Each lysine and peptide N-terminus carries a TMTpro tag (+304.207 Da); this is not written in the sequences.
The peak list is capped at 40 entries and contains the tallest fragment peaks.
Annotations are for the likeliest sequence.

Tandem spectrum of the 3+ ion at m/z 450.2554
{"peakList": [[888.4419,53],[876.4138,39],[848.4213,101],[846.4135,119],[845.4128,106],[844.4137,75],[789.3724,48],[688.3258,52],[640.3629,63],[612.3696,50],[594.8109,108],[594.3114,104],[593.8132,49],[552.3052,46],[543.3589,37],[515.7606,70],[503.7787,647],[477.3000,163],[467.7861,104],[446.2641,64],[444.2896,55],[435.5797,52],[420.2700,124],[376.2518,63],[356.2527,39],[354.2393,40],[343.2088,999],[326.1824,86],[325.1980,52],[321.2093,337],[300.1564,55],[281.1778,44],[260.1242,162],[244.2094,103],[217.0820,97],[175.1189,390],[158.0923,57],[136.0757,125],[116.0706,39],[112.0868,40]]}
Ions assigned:
175.1189  y(1)
343.2088  y(3)
688.3258  y(6)
789.3724  y(7)
888.4419  y(8)
446.2641  b(5)²⁺
503.7787  b(6)²⁺
552.3052  b(7)²⁺
158.0923  y(1)-NH3
325.1980  y(3)-H2O
326.1824  y(3)-NH3
543.3589  b(2)-NH3
112.0868  imm R-NH3
Suggested sequence: RVTTEDPAR, probability 99%
Modifications: only the fixed ones; Error: +0.9 ppm; Intensity explained: 51%; Cleavages seen: 7 of 8; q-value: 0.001; Neutral mass: 1347.744 Da; Specificity: one end was not made by the enzyme

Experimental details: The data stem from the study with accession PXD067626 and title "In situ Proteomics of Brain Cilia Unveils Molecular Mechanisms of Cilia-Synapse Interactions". Organism(s): Mus musculus. Conditions of this sample: extract: streptavidin-enriched biotinylated proteins; fraction: fraction 3. Enzymatic digestion was performed using trypsin. Precursor fragmentation: HCD.